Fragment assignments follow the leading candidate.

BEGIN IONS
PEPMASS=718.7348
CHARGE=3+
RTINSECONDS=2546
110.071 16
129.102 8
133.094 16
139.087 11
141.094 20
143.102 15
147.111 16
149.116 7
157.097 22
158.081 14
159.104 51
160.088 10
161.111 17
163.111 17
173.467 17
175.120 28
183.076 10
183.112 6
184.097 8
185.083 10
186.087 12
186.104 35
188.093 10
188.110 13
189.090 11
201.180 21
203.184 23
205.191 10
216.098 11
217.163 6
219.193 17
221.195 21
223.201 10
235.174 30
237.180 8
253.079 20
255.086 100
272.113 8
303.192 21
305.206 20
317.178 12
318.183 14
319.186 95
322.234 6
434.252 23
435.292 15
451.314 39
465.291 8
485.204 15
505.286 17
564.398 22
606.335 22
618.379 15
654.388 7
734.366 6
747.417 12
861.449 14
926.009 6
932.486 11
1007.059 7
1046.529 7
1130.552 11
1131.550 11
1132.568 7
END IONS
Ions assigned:
451.314 y1+ +K(+304.21)
564.398 y2+ +L
434.252 b1+ +(+304.21)-E
505.286 b2+ +A
618.379 b3+ +L
747.417 b4+ +E
861.449 b5+ +N
932.486 b6+ +A
1046.529 b7+ +N
1130.552 b8-NH3+
1131.550 b8-NH3+ isotope
Best candidate: (+304.21)-EALENANTNTEVLK(+304.21), almost certain, 99%
Chemical formula: C78[13C]14H156N24[15N]2O32; Monoisotopic mass: 2153.1789 Da; Cleavages seen: 9 of 13; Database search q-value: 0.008; From protein: Charged multivesicular body protein 4B (CHMP4B, A0A8D1RU63); Taxon: Sus scrofa; Precursor neutral mass: 2153.183 Da; Stretches of unproven order: T8-V12

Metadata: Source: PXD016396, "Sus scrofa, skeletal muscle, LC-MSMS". The sample analysed here came from Sus scrofa domesticus. The digest was prepared with trypsin. Mass spectrometer Orbitrap Fusion, fragmentation HCD.